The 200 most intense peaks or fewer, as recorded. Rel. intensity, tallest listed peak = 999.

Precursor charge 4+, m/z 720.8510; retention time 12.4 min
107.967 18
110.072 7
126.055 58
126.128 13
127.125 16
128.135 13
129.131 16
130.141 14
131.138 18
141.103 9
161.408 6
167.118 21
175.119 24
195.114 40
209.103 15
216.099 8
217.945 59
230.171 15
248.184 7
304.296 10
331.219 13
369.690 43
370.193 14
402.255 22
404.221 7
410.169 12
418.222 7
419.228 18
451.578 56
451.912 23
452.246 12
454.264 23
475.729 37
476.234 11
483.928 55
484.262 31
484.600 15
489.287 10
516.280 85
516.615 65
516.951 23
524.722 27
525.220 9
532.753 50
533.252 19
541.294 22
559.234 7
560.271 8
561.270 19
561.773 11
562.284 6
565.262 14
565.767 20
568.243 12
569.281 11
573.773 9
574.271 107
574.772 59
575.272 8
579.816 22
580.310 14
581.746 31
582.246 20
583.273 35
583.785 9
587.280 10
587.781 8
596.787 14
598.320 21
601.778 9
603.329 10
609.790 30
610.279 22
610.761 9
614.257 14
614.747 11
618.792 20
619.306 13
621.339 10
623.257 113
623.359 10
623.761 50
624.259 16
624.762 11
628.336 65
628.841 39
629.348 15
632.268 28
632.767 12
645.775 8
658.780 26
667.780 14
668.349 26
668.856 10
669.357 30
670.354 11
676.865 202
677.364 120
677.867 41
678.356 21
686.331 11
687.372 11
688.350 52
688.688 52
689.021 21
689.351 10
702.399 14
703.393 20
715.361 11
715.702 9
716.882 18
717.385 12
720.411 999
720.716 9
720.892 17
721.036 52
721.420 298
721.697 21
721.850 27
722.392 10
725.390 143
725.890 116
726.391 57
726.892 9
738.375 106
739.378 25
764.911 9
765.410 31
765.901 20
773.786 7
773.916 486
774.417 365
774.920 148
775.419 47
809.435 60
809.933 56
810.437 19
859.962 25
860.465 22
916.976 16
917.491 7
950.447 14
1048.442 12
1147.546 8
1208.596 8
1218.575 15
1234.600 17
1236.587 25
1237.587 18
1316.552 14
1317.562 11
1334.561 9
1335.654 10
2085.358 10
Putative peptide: [+229.1629]-SHSGAS[+79.9663]PDNTAPPPPPPRPQPSHSR, probability 99%
Modifications: a TMT 6/10/11-plex tag on the N-terminus and phosphorylation on S6; Chemical formula: C117[13C]4H188N38[15N]O41P; Calculated monoisotopic mass: 2879.3667 Da; Intensity explained: 60%; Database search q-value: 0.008
Fragment annotation: 773.92 y14²⁺, 774.42 y14²⁺+i, 676.87 y12²⁺, 774.92 y14²⁺+2i, 725.39 y13²⁺, 677.36 y12²⁺+i, 725.89 y13²⁺+i, 623.26 b10-H2O²⁺, 738.38 b6-H3PO4, 516.28 y14³⁺, 628.34 y11²⁺, 516.62 y14³⁺+i, 809.44 y15²⁺, 726.39 y13²⁺+2i, 809.93 y15²⁺+i, 451.58 y12³⁺, 483.93 y13³⁺, 623.76 b10-H2O²⁺+i, 532.75 b9-H3PO4²⁺, 775.42 y14²⁺+3i, 369.69 b6-H3PO4²⁺, 677.87 y12²⁺+2i, 195.11 internal PP, 628.84 y11²⁺+i, 475.73 b8-H3PO4²⁺, 583.27 b10-H3PO4²⁺, 581.75 b9²⁺, 765.41 y14-NH3²⁺, 484.26 y13³⁺+i, 669.36 b5, 632.27 b10²⁺, 524.72 b8²⁺, 658.78 b11-H2O²⁺, 668.35 y12-NH3²⁺, 739.38 b6-H3PO4+i, 1236.59 b11-H3PO4, 859.96 y16²⁺, 175.12 y1, 516.95 y14³⁺+2i, 451.91 y12³⁺+i, 454.26 b2, 579.82 y10²⁺, 541.29 b3, 860.47 y16²⁺+i, 167.12 internal PP-CO, 598.32 b4, 618.79 b11-H3PO4²⁺, 582.25 b9²⁺+i, 810.44 y15²⁺+2i, 533.25 b9-H3PO4²⁺+i, 419.23 y11³⁺, 131.14 tag reporter, 716.88 y13-NH3²⁺, 1237.59 b11-H3PO4+i, 127.13 tag reporter, 129.13 tag reporter, 916.98 y17²⁺, 624.26 b10-H2O²⁺+2i, 629.35 y11²⁺+2i, 230.17 tag ion, 484.60 y13³⁺+2i, 580.31 b4-H2O, 950.45 b8-H3PO4, 130.14 tag reporter, 1316.55 b11-H2O, 667.78 b11²⁺, 370.19 b6-H3PO4²⁺+i, 126.13 tag reporter, 128.14 tag reporter, 1048.44 b8, 632.77 b10²⁺+i, 717.39 y13-NH3²⁺+i, 452.25 y12³⁺+2i, 476.23 b8-H3PO4²⁺+i, 1317.56 b11-H2O+i, 624.76 b10-H2O²⁺+3i, 668.86 y12-NH3²⁺+i, 525.22 b8²⁺+i, 1334.56 b11, 726.89 y13²⁺+3i, 764.91 y14-H2O²⁺, 216.10 internal NT, 418.22 b7-H3PO4²⁺, 110.07 H immonium

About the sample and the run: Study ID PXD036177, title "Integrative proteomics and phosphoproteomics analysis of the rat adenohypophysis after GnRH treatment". Material from Rattus norvegicus was analysed. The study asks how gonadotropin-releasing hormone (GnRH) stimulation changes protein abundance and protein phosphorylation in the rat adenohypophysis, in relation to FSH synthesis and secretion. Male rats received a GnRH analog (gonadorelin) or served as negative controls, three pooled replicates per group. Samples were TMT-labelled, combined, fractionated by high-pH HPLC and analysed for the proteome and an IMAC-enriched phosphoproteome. The proteins underwent trypsin digestion. How were the spectra acquired? On Q Exactive HF, using HCD.